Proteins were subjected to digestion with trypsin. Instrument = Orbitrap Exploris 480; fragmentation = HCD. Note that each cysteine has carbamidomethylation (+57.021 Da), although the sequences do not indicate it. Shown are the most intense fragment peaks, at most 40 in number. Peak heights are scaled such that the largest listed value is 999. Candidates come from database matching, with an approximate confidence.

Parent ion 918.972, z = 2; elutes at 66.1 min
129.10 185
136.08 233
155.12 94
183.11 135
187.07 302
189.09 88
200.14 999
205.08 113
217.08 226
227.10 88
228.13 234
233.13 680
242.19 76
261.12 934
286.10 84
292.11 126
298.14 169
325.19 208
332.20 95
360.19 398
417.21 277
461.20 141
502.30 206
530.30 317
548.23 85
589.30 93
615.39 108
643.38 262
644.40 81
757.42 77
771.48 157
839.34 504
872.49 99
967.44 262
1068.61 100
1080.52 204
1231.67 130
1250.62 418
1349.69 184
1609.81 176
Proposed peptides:
* NLPYVGILKPEAYSSEG - 99%
PTMs: none | Calculated monoisotopic mass: 1835.9305 Da | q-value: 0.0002 | Neutral mass: 1835.929 Da | Residues whose order the peaks leave open: N1-L2, G6-I7, P10-S14, E16-G17
Assigned peaks: 200.14 = a2; 261.12 = PY internal; 233.13 = PY-CO internal; 839.34 = y8; 1250.62 = y12; 360.19 = PYV internal; 530.30 = PYVGI internal; 187.07 = y2-H2O; 417.21 = PYVG internal; 967.44 = y9; 643.38 = PYVGIL internal; 228.13 = b2; 136.08 = immonium Y; 217.08 = SE internal; 325.19 = b3; 1080.52 = y10; 1349.69 = y13; 1609.81 = y15; 298.14 = PEA internal; 461.20 = PEAY internal; 292.11 = y3; 205.08 = y2; 227.10 = PE internal; 189.09 = SE-CO internal; 548.23 = PEAYS internal; 757.42 = b7; 242.19 = LK internal